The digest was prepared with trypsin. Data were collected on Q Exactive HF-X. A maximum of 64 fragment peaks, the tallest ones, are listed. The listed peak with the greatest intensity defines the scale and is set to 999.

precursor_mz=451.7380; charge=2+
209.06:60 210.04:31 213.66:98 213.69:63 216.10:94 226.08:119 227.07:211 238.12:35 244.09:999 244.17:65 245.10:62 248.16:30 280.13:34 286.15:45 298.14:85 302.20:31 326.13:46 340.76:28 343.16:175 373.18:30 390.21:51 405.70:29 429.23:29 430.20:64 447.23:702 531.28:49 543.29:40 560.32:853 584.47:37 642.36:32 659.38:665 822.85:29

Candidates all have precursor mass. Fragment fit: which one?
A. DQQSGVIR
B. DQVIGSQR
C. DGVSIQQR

Select B (DQVIGSQR).

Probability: 0.99
Labelled peaks: y3 +SQR (390.21); y4 +G (447.23); y5 +I (560.32); y6 +V (659.38); b2 +DQ (244.09); b3 +V (343.16); y2-NH3 (286.15); y3-NH3 (373.18); y4-NH3 (430.20); y5-NH3 (543.29); y6-NH3 (642.36); b2-H2O (226.08); b2-NH3 (227.07); b3-NH3 (326.13); a2 (216.10)